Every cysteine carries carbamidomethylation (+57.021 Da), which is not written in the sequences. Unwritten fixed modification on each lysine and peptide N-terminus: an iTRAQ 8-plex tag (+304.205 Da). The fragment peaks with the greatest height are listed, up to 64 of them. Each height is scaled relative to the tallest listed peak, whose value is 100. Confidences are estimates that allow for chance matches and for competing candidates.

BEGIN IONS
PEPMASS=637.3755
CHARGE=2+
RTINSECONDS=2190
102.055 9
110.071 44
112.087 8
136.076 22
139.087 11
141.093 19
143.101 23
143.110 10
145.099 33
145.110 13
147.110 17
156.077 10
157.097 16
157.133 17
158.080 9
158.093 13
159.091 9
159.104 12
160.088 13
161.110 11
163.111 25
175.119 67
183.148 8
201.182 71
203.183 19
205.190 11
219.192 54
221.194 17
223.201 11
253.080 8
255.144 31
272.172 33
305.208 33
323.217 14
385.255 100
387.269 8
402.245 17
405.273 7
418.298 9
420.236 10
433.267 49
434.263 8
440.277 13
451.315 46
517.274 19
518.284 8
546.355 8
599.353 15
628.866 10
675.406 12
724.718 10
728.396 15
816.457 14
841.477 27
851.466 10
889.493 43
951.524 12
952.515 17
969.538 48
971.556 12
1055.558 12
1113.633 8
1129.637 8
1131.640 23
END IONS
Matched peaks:
102.06 Imm-E
112.09 Imm-R-NH3
158.09 y1-NH3
175.12 y1
255.14 y2-NH3
272.17 y2
385.26 y3
405.27 a1
433.27 b1
546.36 b2
599.35 y5
628.87 precursor-NH3++
728.40 y6
841.48 y7
889.49 b5
Rank 1: QIEVDIPR
Match confidence: 99%
Mods: only the fixed ones
Theoretical neutral mass: 1272.7345 Da
Precursor error: +1.6 ppm
Intensity explained: 33%
Cleavages seen: 6 of 7
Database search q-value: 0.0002
Precursor neutral mass: 1272.736 Da

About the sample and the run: Source organism: Penaeus vannamei. Recorded for this sample: material: hepatopancreas; treatment: white spot syndrome virus infection; time: 12 h post infection. Digestion enzyme: trypsin. MS instrument: Q Exactive HF.